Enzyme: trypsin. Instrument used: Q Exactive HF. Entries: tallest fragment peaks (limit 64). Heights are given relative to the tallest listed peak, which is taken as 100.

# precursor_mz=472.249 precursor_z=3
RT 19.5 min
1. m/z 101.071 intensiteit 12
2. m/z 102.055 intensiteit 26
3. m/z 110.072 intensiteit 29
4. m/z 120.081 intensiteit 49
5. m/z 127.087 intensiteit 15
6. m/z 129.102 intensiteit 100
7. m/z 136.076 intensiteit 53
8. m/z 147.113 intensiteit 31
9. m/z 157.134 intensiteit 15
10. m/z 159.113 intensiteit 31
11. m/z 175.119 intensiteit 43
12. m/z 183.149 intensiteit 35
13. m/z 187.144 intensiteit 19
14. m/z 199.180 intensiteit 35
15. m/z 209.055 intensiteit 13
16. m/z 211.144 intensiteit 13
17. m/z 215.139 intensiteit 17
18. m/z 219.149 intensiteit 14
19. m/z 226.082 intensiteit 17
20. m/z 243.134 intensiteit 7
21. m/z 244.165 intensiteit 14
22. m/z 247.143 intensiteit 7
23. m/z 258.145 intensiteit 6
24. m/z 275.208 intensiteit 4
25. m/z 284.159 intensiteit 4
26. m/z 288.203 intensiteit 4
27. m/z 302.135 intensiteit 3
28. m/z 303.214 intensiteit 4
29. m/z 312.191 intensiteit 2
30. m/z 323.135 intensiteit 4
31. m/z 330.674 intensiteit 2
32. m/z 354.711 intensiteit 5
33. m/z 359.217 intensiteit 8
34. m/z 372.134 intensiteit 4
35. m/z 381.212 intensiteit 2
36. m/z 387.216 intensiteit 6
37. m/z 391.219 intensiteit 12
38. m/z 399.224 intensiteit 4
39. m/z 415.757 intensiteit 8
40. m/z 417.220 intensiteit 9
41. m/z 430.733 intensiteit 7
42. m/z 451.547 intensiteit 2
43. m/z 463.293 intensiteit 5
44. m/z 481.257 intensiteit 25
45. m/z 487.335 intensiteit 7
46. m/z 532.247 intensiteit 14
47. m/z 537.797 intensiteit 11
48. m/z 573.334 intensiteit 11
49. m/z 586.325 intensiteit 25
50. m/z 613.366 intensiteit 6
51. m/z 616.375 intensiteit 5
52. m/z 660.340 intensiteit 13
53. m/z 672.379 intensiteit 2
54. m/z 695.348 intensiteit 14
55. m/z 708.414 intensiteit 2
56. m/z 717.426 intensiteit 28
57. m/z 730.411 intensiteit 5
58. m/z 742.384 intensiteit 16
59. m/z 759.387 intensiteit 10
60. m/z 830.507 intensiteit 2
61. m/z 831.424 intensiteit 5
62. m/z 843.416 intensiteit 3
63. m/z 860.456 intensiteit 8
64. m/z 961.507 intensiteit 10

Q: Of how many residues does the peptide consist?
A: Number of residues: 12.

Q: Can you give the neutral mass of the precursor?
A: By the relation M = (m/z − 1.00728) × 3, M is 1413.725 Da.

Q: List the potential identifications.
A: ENPITSIKDQNR [99%]

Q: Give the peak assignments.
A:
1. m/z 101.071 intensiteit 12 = imm(Q)
2. m/z 102.055 intensiteit 26 = a1
3. m/z 110.072 intensiteit 29 = unknown
4. m/z 120.081 intensiteit 49 = unknown
5. m/z 127.087 intensiteit 15 = unknown
6. m/z 129.102 intensiteit 100 = unknown
7. m/z 136.076 intensiteit 53 = unknown
8. m/z 147.113 intensiteit 31 = unknown
9. m/z 157.134 intensiteit 15 = unknown
10. m/z 159.113 intensiteit 31 = unknown
11. m/z 175.119 intensiteit 43 = y1
12. m/z 183.149 intensiteit 35 = unknown
13. m/z 187.144 intensiteit 19 = unknown
14. m/z 199.180 intensiteit 35 = unknown
15. m/z 209.055 intensiteit 13 = unknown
16. m/z 211.144 intensiteit 13 = unknown
17. m/z 215.139 intensiteit 17 = unknown
18. m/z 219.149 intensiteit 14 = unknown
19. m/z 226.082 intensiteit 17 = b2-H2O
20. m/z 243.134 intensiteit 7 = unknown
21. m/z 244.165 intensiteit 14 = unknown
22. m/z 247.143 intensiteit 7 = unknown
23. m/z 258.145 intensiteit 6 = unknown
24. m/z 275.208 intensiteit 4 = unknown
25. m/z 284.159 intensiteit 4 = unknown
26. m/z 288.203 intensiteit 4 = unknown
27. m/z 302.135 intensiteit 3 = unknown
28. m/z 303.214 intensiteit 4 = unknown
29. m/z 312.191 intensiteit 2 = PIT internal
30. m/z 323.135 intensiteit 4 = b3-H2O
31. m/z 330.674 intensiteit 2 = y5(2+)
32. m/z 354.711 intensiteit 5 = unknown
33. m/z 359.217 intensiteit 8 = unknown
34. m/z 372.134 intensiteit 4 = unknown
35. m/z 381.212 intensiteit 2 = unknown
36. m/z 387.216 intensiteit 6 = y6(2+)
37. m/z 391.219 intensiteit 12 = y10(3+)
38. m/z 399.224 intensiteit 4 = PITS internal
39. m/z 415.757 intensiteit 8 = unknown
40. m/z 417.220 intensiteit 9 = y3
41. m/z 430.733 intensiteit 7 = y7(2+)
42. m/z 451.547 intensiteit 2 = unknown
43. m/z 463.293 intensiteit 5 = unknown
44. m/z 481.257 intensiteit 25 = y8(2+)
45. m/z 487.335 intensiteit 7 = unknown
46. m/z 532.247 intensiteit 14 = y4
47. m/z 537.797 intensiteit 11 = y9(2+)
48. m/z 573.334 intensiteit 11 = unknown
49. m/z 586.325 intensiteit 25 = y10(2+)
50. m/z 613.366 intensiteit 6 = unknown
51. m/z 616.375 intensiteit 5 = unknown
52. m/z 660.340 intensiteit 13 = y5
53. m/z 672.379 intensiteit 2 = unknown
54. m/z 695.348 intensiteit 14 = unknown
55. m/z 708.414 intensiteit 2 = unknown
56. m/z 717.426 intensiteit 28 = unknown
57. m/z 730.411 intensiteit 5 = unknown
58. m/z 742.384 intensiteit 16 = unknown
59. m/z 759.387 intensiteit 10 = unknown
60. m/z 830.507 intensiteit 2 = unknown
61. m/z 831.424 intensiteit 5 = unknown
62. m/z 843.416 intensiteit 3 = unknown
63. m/z 860.456 intensiteit 8 = y7
64. m/z 961.507 intensiteit 10 = y8